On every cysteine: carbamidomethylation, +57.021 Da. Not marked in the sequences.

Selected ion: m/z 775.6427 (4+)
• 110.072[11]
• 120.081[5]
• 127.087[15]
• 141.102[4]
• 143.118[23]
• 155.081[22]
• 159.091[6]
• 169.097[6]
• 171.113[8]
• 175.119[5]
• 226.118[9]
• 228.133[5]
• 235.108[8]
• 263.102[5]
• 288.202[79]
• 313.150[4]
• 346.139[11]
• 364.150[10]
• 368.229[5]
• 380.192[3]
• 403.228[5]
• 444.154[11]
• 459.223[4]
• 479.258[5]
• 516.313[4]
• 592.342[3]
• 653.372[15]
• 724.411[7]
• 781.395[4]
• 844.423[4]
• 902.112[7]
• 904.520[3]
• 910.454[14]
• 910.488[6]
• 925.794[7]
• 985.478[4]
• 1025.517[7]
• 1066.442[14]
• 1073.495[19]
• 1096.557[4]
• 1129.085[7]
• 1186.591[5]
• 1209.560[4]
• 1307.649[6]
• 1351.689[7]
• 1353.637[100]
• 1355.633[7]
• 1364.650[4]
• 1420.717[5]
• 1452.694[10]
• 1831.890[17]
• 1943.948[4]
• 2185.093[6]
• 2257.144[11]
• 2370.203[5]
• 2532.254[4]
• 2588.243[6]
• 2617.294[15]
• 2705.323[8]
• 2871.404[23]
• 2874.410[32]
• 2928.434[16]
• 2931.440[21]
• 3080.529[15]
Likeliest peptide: GIGPASSCIAAAVLHELVPCADWAHIDIR
Probability correct: 99%
Close rivals: n/a
Chemical formula: C136H215N39O40S2
Calculated mass: 3098.5430 Da
Precursor error: -0.4 ppm
Share of listed intensity explained: 61%
Bonds covered: 19 of 28
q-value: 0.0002
From protein: Cytosol aminopeptidase (S-Lap5, Q8T4F1)
Location: 481-509
Organism: Drosophila melanogaster
Order not fixed by the main ion series: G1-I2, S7-I9, A12-L14, H15-L17, P19-C20
Fragment annotation: 1353.637: y11, 288.202: y2, 143.118: a2, 155.081: int. GP, 1831.890: y15, 2617.294: y23, 127.087: int. GP-CO, 653.372: y5, 444.154: int. PCAD, 2257.144: y20, 110.072: H immonium, 1452.694: y12, 226.118: int. GPA, 171.113: b2, 1129.085: y20++, 902.112: y24+++, 1025.517: y8, 925.794: y25+++, 724.411: y6, 159.091: W immonium, 169.097: int. PA, 910.488: y7, 479.258: int. VLHE, 175.119: y1, 228.133: b3, 403.228: y3, 313.150: int. GPAS, 141.102: int. PA-CO, 516.313: y4, 985.478: b11, 1096.557: y9, 380.192: int. LHE

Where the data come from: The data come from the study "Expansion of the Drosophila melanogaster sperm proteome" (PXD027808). The sample under study is from Drosophila melanogaster. Recorded for this sample: strain: w1118; material: sperm from seminal vesicles; time: 7 days old; medium: cornmeal medium. The enzyme used for digestion was trypsin. Spectra from Q Exactive.